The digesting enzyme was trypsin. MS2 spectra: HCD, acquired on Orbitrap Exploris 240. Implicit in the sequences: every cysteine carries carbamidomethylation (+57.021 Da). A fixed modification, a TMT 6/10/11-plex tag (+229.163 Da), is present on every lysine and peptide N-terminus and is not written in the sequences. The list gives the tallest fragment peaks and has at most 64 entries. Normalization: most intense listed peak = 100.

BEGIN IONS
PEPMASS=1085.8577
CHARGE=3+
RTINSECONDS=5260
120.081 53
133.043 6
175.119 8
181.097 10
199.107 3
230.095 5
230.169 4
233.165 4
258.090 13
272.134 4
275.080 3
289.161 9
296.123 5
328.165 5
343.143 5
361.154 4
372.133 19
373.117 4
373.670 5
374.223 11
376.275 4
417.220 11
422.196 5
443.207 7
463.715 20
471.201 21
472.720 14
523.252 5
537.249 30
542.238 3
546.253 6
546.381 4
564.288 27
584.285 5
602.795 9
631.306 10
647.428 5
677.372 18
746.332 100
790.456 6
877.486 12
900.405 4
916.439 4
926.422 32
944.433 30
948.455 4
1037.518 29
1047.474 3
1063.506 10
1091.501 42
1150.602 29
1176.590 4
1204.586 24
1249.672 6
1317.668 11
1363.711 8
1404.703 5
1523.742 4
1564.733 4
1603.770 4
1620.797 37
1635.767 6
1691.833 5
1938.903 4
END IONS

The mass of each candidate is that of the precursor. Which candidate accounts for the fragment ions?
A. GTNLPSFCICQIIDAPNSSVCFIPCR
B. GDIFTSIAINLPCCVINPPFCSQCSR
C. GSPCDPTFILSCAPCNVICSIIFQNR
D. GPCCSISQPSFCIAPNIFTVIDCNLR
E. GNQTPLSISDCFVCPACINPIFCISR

C

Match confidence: 99%
Fragment matches: F immonium = 120.081 | C(cam) immonium = 133.043 | y1 = 175.119 | int. PT-H2O = 181.097 | int. PT = 199.107 | int. PC-CO = 230.095 | intact tag = 230.169 | int. PC = 258.090 | y2-NH3 = 272.134 | int. CN = 275.080 | y2 = 289.161 | int. LSC-H2O = 343.143 | int. LSC = 361.154 | int. PCN = 372.133 | int. PCD = 373.117 | b2 = 374.223 | y3 = 417.220 | int. PCNV = 471.201 | y4 = 564.288 | int. PCNVI = 584.285 | b4 = 631.306 | y5 = 677.372 | b5 = 746.332 | y6 = 790.456 | y7 = 877.486 | a7 = 916.439 | b7 = 944.433 | y8 = 1037.518 | a8 = 1063.506 | b8 = 1091.501 | y9 = 1150.602 | a9 = 1176.590 | b9 = 1204.586 | y10 = 1249.672 | b10 = 1317.668 | y11 = 1363.711 | b11 = 1404.703 | y12 = 1523.742 | b12 = 1564.733 | y13-NH3 = 1603.770 | y13 = 1620.797 | b13 = 1635.767 | y14 = 1691.833 | y16 = 1938.903